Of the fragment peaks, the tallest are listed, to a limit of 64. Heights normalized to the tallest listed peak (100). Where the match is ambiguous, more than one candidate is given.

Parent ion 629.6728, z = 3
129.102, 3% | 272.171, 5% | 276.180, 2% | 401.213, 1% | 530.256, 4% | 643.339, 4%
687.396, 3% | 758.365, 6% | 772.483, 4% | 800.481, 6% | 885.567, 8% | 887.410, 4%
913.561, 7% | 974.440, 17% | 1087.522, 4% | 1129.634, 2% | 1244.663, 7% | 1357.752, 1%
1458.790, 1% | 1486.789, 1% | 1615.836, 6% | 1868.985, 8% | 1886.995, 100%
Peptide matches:
1) GTMRKILISEDLEEPR 0.99
Precursor error: +1.8 ppm
Intensity explained: 93%
Source protein: Low-density lipoprotein receptor-related protein (LRP6, A0AAA9SKW4)
Protein positions: 470-485
Taxon: Bos taurus
Measured neutral mass: 1885.997 Da
What each peak is: [(272.171, "y2"), (401.213, "y3"), (530.256, "y4"), (643.339, "y5"), (687.396, "b6"), (758.365, "y6"), (772.483, "a7"), (800.481, "b7"), (885.567, "a8"), (887.410, "y7"), (913.561, "b8"), (974.440, "y8"), (1087.522, "y9"), (1129.634, "b10"), (1244.663, "b11"), (1357.752, "b12"), (1458.790, "a13"), (1486.789, "b13"), (1615.836, "b14"), (1886.995, "precursor")]

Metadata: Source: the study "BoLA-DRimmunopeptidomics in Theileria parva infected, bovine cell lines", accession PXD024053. The sample was sourced from Bos taurus. These peptides were analyzed without prior protease digestion.